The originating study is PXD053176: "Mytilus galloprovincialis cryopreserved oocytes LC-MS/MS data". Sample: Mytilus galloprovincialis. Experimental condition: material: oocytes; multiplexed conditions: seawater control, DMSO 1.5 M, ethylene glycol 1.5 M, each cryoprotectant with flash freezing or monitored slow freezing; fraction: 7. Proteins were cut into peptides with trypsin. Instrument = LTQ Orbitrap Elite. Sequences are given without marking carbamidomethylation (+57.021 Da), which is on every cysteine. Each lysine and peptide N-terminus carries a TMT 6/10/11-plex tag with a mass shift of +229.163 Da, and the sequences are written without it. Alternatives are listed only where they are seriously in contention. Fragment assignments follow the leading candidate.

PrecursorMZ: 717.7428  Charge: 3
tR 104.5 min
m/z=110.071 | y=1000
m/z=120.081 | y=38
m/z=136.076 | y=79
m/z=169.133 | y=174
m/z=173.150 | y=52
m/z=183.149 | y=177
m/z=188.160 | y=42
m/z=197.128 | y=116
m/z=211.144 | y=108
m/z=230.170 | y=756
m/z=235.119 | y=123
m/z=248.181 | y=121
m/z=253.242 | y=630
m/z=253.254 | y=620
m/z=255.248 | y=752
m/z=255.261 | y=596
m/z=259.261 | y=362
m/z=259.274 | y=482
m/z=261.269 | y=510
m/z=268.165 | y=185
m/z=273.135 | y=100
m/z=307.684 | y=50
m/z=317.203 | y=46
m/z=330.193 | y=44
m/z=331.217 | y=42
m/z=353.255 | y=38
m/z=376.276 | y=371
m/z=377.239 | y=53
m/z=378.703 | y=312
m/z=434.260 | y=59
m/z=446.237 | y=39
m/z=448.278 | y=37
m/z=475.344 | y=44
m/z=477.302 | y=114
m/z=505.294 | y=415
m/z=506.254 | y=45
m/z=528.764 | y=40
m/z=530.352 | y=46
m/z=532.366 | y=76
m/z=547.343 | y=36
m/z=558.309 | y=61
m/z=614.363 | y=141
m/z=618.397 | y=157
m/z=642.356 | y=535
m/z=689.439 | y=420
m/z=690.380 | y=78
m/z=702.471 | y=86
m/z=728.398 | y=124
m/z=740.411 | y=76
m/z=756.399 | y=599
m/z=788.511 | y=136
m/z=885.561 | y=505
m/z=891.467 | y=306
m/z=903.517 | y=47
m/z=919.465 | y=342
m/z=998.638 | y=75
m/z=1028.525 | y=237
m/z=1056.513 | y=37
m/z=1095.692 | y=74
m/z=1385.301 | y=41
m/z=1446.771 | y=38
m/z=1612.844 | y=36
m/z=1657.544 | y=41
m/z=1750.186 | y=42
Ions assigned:
- y1+, 376.276
- y3+, 618.397
- y4+, 689.439
- y5+, 788.511
- y6+, 885.561
- y7+, 998.638
- y8+, 1095.692
- b1+, 377.239
- b2+, 434.260
- b3+, 505.294
- b4+, 642.356
- b5+, 756.399
- b5++, 378.703
- b6+, 919.465
- b7+, 1056.513
- b7++, 528.764
- a3+, 477.302
- a4+, 614.363
- a6+, 891.467
- a7+, 1028.525
- int. PV-CO, 169.133
- int. PL-CO, 183.149
- int. PV, 197.128
- int. PL, 211.144
- int. HP, 235.119
- int. PVA, 268.165
- imm. H, 110.071
- imm. F, 120.081
- imm. Y, 136.076
- intact tag, 230.170
Best candidate: FGAHNYHPLPVALEK 99%
Formula: C96[13C]8H157N23[15N]2O24
Cleavages seen: 13 of 14
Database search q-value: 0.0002
Observed mass: 2150.207 Da
Order taken from the database: L13-E14
Likely also present: AFVAIGDHNGHVGLGVK, charge 3, m/z 717.08; its peaks: b2+ 448.278, y2+ 475.344, y3+ 532.366, b3+ 547.343, y5+ 702.471, b7+ 903.517